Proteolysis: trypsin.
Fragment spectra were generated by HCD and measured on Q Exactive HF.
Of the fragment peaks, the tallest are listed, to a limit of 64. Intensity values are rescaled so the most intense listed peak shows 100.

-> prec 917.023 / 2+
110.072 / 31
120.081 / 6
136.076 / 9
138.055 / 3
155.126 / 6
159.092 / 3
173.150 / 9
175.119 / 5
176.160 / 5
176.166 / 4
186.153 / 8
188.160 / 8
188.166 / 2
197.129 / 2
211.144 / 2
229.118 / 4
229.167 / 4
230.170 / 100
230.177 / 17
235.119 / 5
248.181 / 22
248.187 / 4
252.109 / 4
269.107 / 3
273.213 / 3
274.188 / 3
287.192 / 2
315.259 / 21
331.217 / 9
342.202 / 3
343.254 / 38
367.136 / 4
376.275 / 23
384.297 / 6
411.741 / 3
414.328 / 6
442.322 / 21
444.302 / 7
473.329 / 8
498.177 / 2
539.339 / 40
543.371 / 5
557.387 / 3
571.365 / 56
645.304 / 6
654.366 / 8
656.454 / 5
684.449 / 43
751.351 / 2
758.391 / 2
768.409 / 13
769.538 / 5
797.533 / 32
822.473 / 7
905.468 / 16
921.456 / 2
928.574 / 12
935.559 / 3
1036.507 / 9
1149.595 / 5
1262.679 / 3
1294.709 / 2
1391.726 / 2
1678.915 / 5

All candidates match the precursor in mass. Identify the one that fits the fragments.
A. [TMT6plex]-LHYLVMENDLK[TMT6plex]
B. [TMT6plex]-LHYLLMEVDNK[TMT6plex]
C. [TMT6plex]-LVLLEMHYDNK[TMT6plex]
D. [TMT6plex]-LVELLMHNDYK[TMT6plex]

Choice D, [TMT6plex]-LVELLMHNDYK[TMT6plex]. A count of matched b and y ions gives 2 for A, 2 for B, 9 for C and 16 for D.

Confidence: almost certain
Assigned peaks: 110.072 immonium H | 136.076 immonium Y | 229.118 int VE | 230.170 tag ion | 252.109 int HN | 269.107 int MH | 315.259 a1 | 342.202 int VEL | 343.254 b1 | 367.136 int HND | 376.275 y1 | 414.328 a2 | 442.322 b2 | 498.177 int MHND | 539.339 y2 | 543.371 a3 | 571.365 b3 | 654.366 y3 | 656.454 a4 | 684.449 b4 | 768.409 y4 | 769.538 a5 | 797.533 b5 | 905.468 y5 | 928.574 b6 | 1036.507 y6 | 1149.595 y7 | 1262.679 y8 | 1294.709 b9 | 1391.726 y9